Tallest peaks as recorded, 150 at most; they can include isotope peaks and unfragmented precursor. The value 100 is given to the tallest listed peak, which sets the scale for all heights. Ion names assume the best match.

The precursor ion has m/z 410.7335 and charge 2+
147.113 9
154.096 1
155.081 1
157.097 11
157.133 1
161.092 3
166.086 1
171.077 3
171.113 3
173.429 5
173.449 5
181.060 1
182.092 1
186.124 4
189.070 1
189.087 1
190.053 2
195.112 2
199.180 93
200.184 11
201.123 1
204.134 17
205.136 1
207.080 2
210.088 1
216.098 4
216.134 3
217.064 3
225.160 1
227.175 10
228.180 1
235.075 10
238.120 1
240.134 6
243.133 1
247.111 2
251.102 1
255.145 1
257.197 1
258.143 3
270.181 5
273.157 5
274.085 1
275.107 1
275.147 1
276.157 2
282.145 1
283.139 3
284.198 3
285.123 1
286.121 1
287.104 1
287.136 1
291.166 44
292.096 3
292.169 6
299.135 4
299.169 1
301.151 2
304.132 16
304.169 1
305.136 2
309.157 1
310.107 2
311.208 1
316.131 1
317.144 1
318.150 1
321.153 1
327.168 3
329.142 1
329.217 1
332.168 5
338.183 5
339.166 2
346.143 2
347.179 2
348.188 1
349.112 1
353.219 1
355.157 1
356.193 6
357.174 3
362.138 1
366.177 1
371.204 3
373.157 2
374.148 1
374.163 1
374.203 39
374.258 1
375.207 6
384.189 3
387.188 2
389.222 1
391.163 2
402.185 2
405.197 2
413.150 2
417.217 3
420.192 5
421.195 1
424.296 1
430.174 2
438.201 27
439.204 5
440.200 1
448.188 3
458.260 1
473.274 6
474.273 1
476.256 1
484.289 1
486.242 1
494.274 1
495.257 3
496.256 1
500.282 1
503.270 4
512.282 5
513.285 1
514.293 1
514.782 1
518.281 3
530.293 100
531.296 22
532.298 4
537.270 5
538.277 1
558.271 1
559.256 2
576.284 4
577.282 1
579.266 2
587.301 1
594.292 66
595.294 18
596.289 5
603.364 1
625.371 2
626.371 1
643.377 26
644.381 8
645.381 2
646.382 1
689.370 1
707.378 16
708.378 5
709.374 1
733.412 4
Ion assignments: 147.113 (y1), 204.134 (y2), 291.166 (y3), 438.201 (y4), 537.270 (y5), 594.292 (y6), 707.378 (y7), 227.175 (b2), 284.198 (b3), 186.124 (y2-H2O), 273.157 (y3-H2O), 374.203 (y4-CH4SO), 420.192 (y4-H2O), 473.274 (y5-CH4SO), 530.293 (y6-CH4SO), 576.284 (y6-H2O), 643.377 (y7-CH4SO), 689.370 (y7-H2O), 199.180 (a2), 157.097 (internal-GV), 171.113 (internal-IG), 207.080 (internal-M(+15.99)S-CO), 217.064 (internal-M(+15.99)S-H2O), 235.075 (internal-M(+15.99)S), 247.111 (internal-VM(+15.99)), 270.181 (internal-IGV), 274.085 (internal-M(+15.99)SG-H2O), 292.096 (internal-M(+15.99)SG), 304.132 (internal-GVM(+15.99)), 391.163 (internal-GVM(+15.99)S), 417.217 (internal-IGVM(+15.99)), 200.184 (a2 isotope), 205.136 (y2 isotope), 228.180 (b2 isotope), 292.169 (y3 isotope), 305.136 (internal-GVM(+15.99) isotope), 375.207 (y4-CH4SO isotope), 421.195 (y4-H2O isotope), 439.204 (y4 isotope), 474.273 (y5-CH4SO isotope), 531.296 (y6-CH4SO isotope), 532.298 (y6-CH4SO 2nd isotope), 538.277 (y5 isotope), 577.282 (y6-H2O isotope), 595.294 (y6 isotope), 644.381 (y7-CH4SO isotope), 645.381 (y7-CH4SO 2nd isotope), 646.382 (y7-CH4SO 3rd isotope), 708.378 (y7 isotope)
Likeliest peptide: IIGVM(+15.99)SGK (99%)
PTMs: oxidation on M5 | Precursor error: +0.0 ppm | Backbone bonds with an ion: 7 of 7 | From protein: Iron-sulfur cluster carrier protein (CD630_17300, Q186T9) | Protein positions: 32-39 | Organism: Clostridioides difficile | Measured neutral mass: 819.452 Da

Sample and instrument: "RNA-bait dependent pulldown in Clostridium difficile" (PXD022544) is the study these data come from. Species sampled: Clostridioides difficile 630. RNA-binding proteins of Clostridium difficile strain 630 were captured from cell lysate with biotinylated bait RNAs on streptavidin beads and identified by mass spectrometry. Proteolysis: trypsin. Mass spectrometer Orbitrap Fusion, fragmentation HCD.